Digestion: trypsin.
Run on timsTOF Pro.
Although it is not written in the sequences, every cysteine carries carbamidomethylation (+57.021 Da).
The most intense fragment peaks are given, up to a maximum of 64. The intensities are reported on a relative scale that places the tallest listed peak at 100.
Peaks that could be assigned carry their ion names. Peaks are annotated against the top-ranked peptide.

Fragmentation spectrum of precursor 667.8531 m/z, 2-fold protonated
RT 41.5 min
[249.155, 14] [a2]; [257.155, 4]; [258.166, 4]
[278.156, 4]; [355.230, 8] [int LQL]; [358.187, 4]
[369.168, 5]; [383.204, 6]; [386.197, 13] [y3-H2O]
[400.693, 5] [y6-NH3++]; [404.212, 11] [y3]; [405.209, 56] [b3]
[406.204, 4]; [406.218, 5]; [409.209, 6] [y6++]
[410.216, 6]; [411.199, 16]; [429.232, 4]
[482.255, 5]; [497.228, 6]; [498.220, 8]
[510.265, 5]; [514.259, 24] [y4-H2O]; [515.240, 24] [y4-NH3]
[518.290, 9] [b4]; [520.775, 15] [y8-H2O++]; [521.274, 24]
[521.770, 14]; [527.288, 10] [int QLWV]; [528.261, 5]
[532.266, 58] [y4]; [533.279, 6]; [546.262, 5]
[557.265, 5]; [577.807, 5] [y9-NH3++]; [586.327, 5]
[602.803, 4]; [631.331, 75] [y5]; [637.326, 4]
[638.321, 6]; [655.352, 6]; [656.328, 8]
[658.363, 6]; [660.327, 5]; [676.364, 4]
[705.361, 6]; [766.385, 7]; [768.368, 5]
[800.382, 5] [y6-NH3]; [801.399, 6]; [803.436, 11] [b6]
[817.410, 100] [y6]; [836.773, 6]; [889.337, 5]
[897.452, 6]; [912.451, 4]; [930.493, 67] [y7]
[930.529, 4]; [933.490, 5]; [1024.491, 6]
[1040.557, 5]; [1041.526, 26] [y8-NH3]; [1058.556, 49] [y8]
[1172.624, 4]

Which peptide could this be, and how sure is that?
1. YLQLWVQEQK (99%)

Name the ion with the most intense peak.
m/z 817.410 represents y6, namely the last 6 residues (WVQEQK), charge 1+.

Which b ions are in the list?
b3, b4 and b6.